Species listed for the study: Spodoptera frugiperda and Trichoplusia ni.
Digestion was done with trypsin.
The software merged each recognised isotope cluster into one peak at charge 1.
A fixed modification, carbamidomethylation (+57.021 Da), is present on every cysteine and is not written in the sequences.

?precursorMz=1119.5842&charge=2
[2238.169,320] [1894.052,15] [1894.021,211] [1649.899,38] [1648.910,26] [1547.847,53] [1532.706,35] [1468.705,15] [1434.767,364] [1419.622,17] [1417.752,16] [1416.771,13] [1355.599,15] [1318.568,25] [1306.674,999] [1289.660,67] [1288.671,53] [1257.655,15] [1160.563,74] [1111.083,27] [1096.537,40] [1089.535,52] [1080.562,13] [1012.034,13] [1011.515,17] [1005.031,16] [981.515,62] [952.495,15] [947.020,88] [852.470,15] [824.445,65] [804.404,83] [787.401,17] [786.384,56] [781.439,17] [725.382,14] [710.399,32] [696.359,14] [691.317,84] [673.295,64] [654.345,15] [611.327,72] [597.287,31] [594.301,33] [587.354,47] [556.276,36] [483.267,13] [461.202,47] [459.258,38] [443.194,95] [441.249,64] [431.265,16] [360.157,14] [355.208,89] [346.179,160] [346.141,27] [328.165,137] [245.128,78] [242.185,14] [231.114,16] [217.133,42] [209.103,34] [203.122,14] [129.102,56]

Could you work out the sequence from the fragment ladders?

From precursor m/z 1119.5842 and charge 2+, the neutral mass comes to 2237.154 Da.

y ladder from the C-terminus, baseline water + proton = 19.018:
y? 355.208: +336.190 = a gap that this step does not resolve
y? 483.267: +128.059 = Q
y? 611.327: +128.060 = Q
y? 710.399: +99.072 = V
y? 781.439: +71.040 = A
y? 852.470: +71.031 = A
y? 981.515: +129.045 = E
y? 1096.537: +115.022 = D
y? 1306.674: +210.137 = a gap (could be L/I + P, in either order)
y? 1434.767: +128.093 = K
y? 1547.847: +113.080 = L/I
y? 1648.910: +101.063 = T
Subtract the last y ion from the whole peptide (MH+): 589.25 = a gap that this step does not resolve

b ions read from the N-terminal end; the starting point is a proton (1.007):
b2 231.114: +230.107 = a gap (could be E + T, or M + V, in either order)
b3 346.141: +115.027 = D
b4 443.194: +97.053 = P
b6 691.317: +248.123 = a gap (could be F + T, in either order)
b7 804.404: +113.087 = L/I
b? 1257.655: +453.251 = a gap that this step does not resolve

Across the two ladders, b 443.194 to the complement of y 1648.910: 147.06 = F

Result: <gap 230.107>DPFTLK<gap 210.137>DEAAVQQ<gap 336.190>, incomplete where a mass is shown. L stands for leucine or isoleucine, which have the same mass.

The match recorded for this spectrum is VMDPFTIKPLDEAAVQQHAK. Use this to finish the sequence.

VM weighs 230.109, for the gap of 230.107.
PL weighs 210.137, for the gap of 210.137.
HAK weighs 336.191, for the gap of 336.190.
Whole peptide: calculated 2237.151 Da, measured 2237.154.

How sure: confident
Marked peaks:
- 129.102: y1-H2O
- 203.122: a2
- 209.103: int(HA)
- 217.133: int(PF-CO)
- 231.114: b2
- 242.185: int(IK)
- 245.128: int(PF)
- 328.165: int(PFT-H2O)
- 346.141: b3
- 346.179: int(PFT)
- 355.208: y3
- 360.157: int(DPF)
- 443.194: b4
- 459.258: int(PFTI)
- 461.202: int(DPFT)
- 483.267: y4
- 587.354: int(PFTIK)
- 594.301: y5-NH3
- 597.287: int(PLDEAA)
- 611.327: y5
- 673.295: b6-H2O
- 691.317: b6
- 710.399: y6
- 781.439: y7
- 786.384: b7-H2O
- 804.404: b7
- 852.470: y8
- 947.020: y17++
- 981.515: y9
- 1011.515: b9-H2O
- 1096.537: y10
- 1111.083: prec-NH3++
- 1257.655: b11
- 1288.671: y12-H2O
- 1289.660: y12-NH3
- 1306.674: y12
- 1416.771: y13-H2O
- 1417.752: y13-NH3
- 1434.767: y13
- 1547.847: y14
- 1648.910: y15
- 2238.169: prec